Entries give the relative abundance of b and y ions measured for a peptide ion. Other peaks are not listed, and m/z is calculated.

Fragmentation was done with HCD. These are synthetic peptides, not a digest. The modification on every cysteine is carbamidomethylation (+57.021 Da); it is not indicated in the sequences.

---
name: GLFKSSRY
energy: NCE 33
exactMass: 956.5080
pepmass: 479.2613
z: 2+
m_z: [171.113,182.081,318.181,320.674,338.182,388.724,394.208,425.214,450.751,512.246,640.341,787.410]
ab: [13,16,3,11,2,3,32,11,4,100,72,60]
ion: ["b2","y1","b3","y5 2+","y2","b7 2+","y6 2+","y3","y7 2+","y4","y5","y6"]

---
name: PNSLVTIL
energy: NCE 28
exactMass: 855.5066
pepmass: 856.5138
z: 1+
m_z: [212.103,245.186,299.135,412.219,445.302,511.287,612.335,725.419]
ab: [27,3,60,100,2,93,55,25]
ion: ["b2","y2","b3","b4","y4","b5","b6","b7"]

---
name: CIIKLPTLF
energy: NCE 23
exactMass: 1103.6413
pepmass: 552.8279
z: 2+
m_z: [166.086,274.122,279.170,363.223,380.218,387.206,413.746,470.288,477.271,515.301,590.355,628.385,718.450,725.438,826.486,831.534,939.570,944.618]
ab: [79,55,36,2,2,12,23,65,24,5,10,22,25,4,62,100,78,3]
ion: ["y1","b2","y2","b6 2+","y3","b3","b7 2+","b8 2+","y4","b4","y5","b5","y6","b6","b7","y7","b8","y8"]